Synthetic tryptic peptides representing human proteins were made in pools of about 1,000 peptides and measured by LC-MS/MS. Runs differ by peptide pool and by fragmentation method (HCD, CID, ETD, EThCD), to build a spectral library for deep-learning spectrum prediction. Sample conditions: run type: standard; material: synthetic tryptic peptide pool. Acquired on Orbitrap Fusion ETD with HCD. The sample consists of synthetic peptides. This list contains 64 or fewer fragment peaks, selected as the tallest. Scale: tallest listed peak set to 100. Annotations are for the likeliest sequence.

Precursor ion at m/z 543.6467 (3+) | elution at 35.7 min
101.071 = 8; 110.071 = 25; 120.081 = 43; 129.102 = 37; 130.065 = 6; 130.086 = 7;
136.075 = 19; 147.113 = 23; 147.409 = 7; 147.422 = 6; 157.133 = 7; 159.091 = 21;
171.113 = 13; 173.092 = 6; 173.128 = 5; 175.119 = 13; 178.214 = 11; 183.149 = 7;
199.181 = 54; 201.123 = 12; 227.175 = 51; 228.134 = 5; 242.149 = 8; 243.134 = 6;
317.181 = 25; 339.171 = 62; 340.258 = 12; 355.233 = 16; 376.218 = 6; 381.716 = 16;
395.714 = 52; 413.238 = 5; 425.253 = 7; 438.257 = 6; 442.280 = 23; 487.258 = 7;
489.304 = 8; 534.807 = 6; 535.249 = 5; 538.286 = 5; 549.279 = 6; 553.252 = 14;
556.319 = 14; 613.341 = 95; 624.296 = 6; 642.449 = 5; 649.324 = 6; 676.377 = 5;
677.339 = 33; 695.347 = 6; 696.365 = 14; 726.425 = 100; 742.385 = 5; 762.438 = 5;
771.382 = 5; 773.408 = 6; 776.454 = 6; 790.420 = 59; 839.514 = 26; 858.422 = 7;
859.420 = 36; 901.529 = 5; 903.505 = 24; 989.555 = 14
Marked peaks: y1 (175.119), y4 (442.280), y5 (556.319), y6 (613.341), y7 (726.425), y8 (839.514), b6 (549.279), b7 (677.339), b7++ (339.171), b8 (790.420), b8++ (395.714), b9 (903.505), y4-NH3 (425.253), int LG (171.113), int LI-CO (199.181), int LI (227.175), int VQ (228.134), int QL (242.149), int LIL (340.258), int QLI (355.233), Q immonium (101.071), H immonium (110.071)
Likeliest peptide: PAGHSVQLILGNPGLR
Confidence: 99%
Modified residues: none; Calculated mass: 1627.9158 Da; Error: +1.5 ppm; Share of listed intensity explained: 61%; Termini: one end was not made by the enzyme; Stretches of unproven order: P1-V6, P13-L15